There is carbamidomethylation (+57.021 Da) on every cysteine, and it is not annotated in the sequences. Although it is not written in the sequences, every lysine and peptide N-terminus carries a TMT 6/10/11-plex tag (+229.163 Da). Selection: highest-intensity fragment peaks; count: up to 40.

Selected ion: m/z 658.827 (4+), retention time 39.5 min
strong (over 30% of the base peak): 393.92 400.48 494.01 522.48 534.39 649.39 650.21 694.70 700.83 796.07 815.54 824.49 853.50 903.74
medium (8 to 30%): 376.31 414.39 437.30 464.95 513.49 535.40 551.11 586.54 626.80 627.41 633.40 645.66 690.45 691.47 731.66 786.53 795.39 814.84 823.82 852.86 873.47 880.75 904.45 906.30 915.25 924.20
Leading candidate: QFQGHTDGASCIDISHDGTK
Confidence: very high, 99%
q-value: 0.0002
Source protein: Transducin-like enhancer protein 3 (TLE3, Q04726)
Location: 613-632
Organism: Homo sapiens
Ions assigned:
376.31: y1
393.92: y5++
414.39: b5++
437.30: y6++
464.95: b6++
494.01: y7++
522.48: b7++
534.39: y3
535.40: y3 isotope
586.54: b9++
633.40: b3
649.39: y4
690.45: b4
691.47: b4 isotope
731.66: y11++
786.53: y5
795.39: y13++
823.82: b13++
852.86: y14++
873.47: y6
880.75: b14++
903.74: y15++
924.20: b15++

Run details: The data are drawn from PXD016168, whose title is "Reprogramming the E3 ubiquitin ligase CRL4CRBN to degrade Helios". Biological source: Homo sapiens. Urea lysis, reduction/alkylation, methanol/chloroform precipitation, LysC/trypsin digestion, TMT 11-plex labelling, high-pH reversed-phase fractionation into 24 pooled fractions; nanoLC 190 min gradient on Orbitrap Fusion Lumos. Recorded for this sample: run type: fraction series; strain: Jurkat; material: cells; health: T-cell acute lymphoblastic leukemia cell line; time: 4 hours; tmt channels: vehicle (DMSO) x3, ALV1 1 µM, ALV2 1 µM; fraction: 7. Proteolysis: trypsin. Which instrument and fragmentation? Orbitrap Fusion Lumos and CID. Fragments were measured at unit resolution, so match them within 0.5 m/z.